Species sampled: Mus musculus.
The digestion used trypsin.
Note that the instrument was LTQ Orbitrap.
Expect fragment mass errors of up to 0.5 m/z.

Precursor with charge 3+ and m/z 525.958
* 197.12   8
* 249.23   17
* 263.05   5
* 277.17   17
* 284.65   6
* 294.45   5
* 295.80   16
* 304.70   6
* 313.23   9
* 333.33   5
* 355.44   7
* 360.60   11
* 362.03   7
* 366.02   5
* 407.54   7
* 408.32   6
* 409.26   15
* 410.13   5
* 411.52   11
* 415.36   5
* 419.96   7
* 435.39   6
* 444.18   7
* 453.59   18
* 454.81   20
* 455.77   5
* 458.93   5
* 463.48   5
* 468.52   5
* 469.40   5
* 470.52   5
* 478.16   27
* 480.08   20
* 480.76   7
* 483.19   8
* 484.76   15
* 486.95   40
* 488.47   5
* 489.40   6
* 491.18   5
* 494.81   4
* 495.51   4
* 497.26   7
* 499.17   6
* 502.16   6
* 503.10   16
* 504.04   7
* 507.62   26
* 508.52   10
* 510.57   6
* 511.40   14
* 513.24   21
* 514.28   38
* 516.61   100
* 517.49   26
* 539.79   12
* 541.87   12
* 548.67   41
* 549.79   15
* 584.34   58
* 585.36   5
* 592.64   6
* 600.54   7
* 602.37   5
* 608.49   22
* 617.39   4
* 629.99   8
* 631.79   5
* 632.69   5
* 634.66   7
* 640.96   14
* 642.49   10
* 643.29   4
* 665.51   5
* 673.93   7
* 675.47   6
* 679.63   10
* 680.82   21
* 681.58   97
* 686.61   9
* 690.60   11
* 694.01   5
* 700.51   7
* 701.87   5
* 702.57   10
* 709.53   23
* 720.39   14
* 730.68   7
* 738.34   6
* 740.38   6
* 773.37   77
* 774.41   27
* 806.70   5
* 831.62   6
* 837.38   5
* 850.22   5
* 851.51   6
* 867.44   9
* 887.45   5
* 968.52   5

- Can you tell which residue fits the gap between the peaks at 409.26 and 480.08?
  The two peaks differ by 70.82; this matches alanine (A), residue mass 71.04.

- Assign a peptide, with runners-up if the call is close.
  - VPPAINQFTQALDR(+6) [99%]

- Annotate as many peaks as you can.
  409.26 is y3 | 480.08 is y4 | 608.49 is y5 | 709.53 is y6 | 690.60 is y12^2 | 197.12 is b2 | 478.16 is b5 | 720.39 is b7 | 360.60 is b7^2 | 867.44 is b8 | 968.52 is b9 | 484.76 is b9^2 | 548.67 is b10^2 | 584.34 is b11^2 | 640.96 is b12^2 | 539.79 is b10-H2O^2 | 410.13 is y3 13C

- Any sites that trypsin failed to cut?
  No missed cleavages.

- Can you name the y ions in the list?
  y3, y4, y5, y6 and y12.